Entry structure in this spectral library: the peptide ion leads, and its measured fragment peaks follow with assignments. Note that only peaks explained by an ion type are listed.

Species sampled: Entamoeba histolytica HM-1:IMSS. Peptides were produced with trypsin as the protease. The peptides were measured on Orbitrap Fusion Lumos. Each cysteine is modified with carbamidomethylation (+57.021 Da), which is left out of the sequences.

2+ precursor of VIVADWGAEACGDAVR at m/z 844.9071
159.091 22 Imm-W
171.114 12 int. VA
185.165 72 a2
213.160 100 b2
312.227 29 b3
345.224 20 y3
748.339 30 y7
948.417 25 y9
1005.438 92 y10
1191.519 57 y11
1306.552 50 y12
1377.582 59 y13
1476.652 36 y14
Match confidence: 0.99

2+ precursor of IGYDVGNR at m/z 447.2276
136.076 79 Imm-Y
143.118 10 a2
171.113 13 b2
175.119 25 y1
346.183 18 y3
445.252 48 y4
560.278 35 y5
723.340 30 y6
780.362 100 y7
Match confidence: 0.99

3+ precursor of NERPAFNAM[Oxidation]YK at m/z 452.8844
147.113 100 y1
310.176 43 y2
457.212 31 y3
464.251 29 y4-CH4SO
528.248 56 y4
540.289 27 a5
551.258 31 b5-NH3
568.283 68 b5
578.293 44 y5-CH4SO
625.266 43 y5-NH3
642.286 69 y5
Match confidence: 0.99

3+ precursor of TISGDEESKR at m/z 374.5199
175.119 20 y1
187.144 100 a2
260.088 8 int. SGD
315.664 11 y5-H2O++
390.246 13 y3
410.693 11 y7++
454.210 33 y8++
519.291 14 y4
648.330 13 y5
763.356 17 y6
820.379 11 y7
Match confidence: 0.99